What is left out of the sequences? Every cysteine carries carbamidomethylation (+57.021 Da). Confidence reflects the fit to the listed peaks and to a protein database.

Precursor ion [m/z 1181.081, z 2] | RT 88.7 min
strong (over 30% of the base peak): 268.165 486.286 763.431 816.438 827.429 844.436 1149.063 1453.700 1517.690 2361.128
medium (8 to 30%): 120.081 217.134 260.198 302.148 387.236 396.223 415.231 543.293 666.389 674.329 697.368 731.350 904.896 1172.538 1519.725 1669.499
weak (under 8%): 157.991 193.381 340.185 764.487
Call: FPGLQMGLPTFTDEPPM(+15.99)PELK
Probability: 0.99
PTMs: oxidation on M17 | Chemical formula: C108H165N23O32S2 | Calculated monoisotopic mass: 2360.1432 Da | Explained intensity: 74% | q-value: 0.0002 | Taxon: Drosophila melanogaster | Observed mass: 2360.147 Da | Order taken from the database: F1-G3, P9-F11, T12-E14, P15-M17, P18-E19, L20-K21
What each peak is: 120.08 (imm. F) | 217.13 (a2) | 260.20 (y2) | 268.17 (PGL internal) | 302.15 (b3) | 340.19 (PEL internal) | 387.24 (a4) | 396.22 (PGLQ internal) | 415.23 (b4) | 486.29 (y4) | 543.29 (b5) | 674.33 (b6) | 731.35 (b7) | 763.43 (y7-CH4SO) | 816.44 (a8) | 827.43 (y7) | 844.44 (b8) | 1172.54 (y10) | 1517.69 (y13) | 2361.13 (precursor)

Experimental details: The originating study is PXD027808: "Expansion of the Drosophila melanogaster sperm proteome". Species of origin: Drosophila melanogaster. Recorded for this sample: strain: w1118; material: sperm from seminal vesicles; time: 7 days old; medium: cornmeal medium. The protease used was trypsin. The data come from Q Exactive.